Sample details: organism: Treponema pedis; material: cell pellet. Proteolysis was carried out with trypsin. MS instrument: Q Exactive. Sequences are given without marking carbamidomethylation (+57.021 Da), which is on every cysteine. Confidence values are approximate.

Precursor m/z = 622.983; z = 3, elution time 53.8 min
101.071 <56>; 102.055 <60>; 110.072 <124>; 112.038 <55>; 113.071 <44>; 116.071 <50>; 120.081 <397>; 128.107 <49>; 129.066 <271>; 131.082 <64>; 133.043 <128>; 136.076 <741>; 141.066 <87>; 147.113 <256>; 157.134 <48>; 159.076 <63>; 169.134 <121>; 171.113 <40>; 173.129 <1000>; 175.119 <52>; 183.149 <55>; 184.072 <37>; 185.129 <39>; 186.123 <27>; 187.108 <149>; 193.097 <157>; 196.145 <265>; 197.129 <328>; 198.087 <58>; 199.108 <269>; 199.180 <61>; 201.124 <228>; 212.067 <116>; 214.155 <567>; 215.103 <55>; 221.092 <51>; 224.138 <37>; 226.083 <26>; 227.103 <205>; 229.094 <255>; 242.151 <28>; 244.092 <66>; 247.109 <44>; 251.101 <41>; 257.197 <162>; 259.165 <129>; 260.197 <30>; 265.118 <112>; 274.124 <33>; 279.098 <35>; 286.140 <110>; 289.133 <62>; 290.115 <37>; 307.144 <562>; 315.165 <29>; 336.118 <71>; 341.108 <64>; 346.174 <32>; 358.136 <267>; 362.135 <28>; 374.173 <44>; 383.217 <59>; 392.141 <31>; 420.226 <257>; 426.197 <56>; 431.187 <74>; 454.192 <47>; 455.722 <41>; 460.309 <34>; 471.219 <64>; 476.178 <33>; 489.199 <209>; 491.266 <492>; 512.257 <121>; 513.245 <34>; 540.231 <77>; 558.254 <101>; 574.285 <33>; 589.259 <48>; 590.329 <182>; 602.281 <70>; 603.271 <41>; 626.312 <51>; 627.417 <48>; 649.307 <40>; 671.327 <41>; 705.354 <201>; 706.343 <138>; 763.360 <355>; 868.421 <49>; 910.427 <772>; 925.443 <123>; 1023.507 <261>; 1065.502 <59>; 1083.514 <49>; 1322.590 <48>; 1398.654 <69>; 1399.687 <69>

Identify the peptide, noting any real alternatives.
SLNNELIGTGYDVALCK, 0.99

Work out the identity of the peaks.
147.113: y1
307.144: y2
420.226: y3
491.266: y4
590.329: y5
705.354: y6
868.421: y7
925.443: y8
1083.514: y10
201.124: b2
315.165: b3
558.254: b5
671.327: b6
289.133: y2-H2O
290.115: y2-NH3
426.197: y7-NH3 2+
1065.502: y10-H2O
540.231: b5-H2O
173.129: a2
286.140: internal-DVA
336.118: internal-GYD
358.136: internal-NNE
471.219: internal-LNNE
102.055: E immonium
133.043: C(cam) immonium
136.076: Y immonium
Another precursor seems to contribute: QIPEFDLIFGGHEHAR, 3+, precursor 622.65. Ions: y1 175.119, b2 242.151, y3 383.217, y4 512.257, y7 763.360, y8 910.427, y9 1023.507